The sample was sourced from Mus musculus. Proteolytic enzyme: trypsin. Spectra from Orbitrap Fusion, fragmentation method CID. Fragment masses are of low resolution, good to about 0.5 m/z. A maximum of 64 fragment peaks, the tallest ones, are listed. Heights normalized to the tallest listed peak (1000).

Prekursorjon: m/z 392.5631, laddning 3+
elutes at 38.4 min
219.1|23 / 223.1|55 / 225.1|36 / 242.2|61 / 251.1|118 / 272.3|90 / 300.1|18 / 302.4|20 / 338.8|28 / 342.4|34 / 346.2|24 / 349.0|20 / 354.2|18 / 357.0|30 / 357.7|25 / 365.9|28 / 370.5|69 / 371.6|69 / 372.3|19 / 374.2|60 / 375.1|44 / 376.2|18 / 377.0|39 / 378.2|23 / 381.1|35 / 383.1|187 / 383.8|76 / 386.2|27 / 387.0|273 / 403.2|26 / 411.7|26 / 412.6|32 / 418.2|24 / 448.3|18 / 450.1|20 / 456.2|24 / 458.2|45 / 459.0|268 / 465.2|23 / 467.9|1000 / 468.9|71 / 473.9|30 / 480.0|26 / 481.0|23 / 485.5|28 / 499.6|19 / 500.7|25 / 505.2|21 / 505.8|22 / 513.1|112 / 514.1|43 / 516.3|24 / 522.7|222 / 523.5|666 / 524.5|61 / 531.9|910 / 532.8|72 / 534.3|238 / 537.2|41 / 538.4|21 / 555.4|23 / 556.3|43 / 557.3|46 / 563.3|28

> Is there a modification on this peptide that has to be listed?
Yes. Present: a heavy SILAC label on K7 and a heavy SILAC label on R9.

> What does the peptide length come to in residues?
9 residues long.

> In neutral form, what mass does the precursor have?
By the relation M = (m/z − 1.00728) × 3, M is 1174.667 Da.

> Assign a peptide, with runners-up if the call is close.
1. IQEELEK(+8)LR(+10) (90%)

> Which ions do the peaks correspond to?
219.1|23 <?> / 223.1|55 <?> / 225.1|36 <?> / 242.2|61 <b_2> / 251.1|118 <?> / 272.3|90 <?> / 300.1|18 <?> / 302.4|20 <?> / 338.8|28 <?> / 342.4|34 <?> / 346.2|24 <?> / 349.0|20 <?> / 354.2|18 <?> / 357.0|30 <?> / 357.7|25 <?> / 365.9|28 <?> / 370.5|69 <?> / 371.6|69 <?> / 372.3|19 <?> / 374.2|60 <?> / 375.1|44 <?> / 376.2|18 <?> / 377.0|39 <?> / 378.2|23 <?> / 381.1|35 <?> / 383.1|187 <?> / 383.8|76 <?> / 386.2|27 <?> / 387.0|273 <prec-H2O+++> / 403.2|26 <?> / 411.7|26 <?> / 412.6|32 <?> / 418.2|24 <?> / 448.3|18 <?> / 450.1|20 <?> / 456.2|24 <?> / 458.2|45 <?> / 459.0|268 <y_7-H2O++> / 465.2|23 <?> / 467.9|1000 <y_7++> / 468.9|71 <?> / 473.9|30 <?> / 480.0|26 <?> / 481.0|23 <?> / 485.5|28 <?> / 499.6|19 <?> / 500.7|25 <?> / 505.2|21 <?> / 505.8|22 <?> / 513.1|112 <?> / 514.1|43 <?> / 516.3|24 <?> / 522.7|222 <?> / 523.5|666 <?> / 524.5|61 <?> / 531.9|910 <y_8++> / 532.8|72 <?> / 534.3|238 <?> / 537.2|41 <?> / 538.4|21 <?> / 555.4|23 <?> / 556.3|43 <?> / 557.3|46 <?> / 563.3|28 <?>

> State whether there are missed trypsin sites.
The peptide contains none.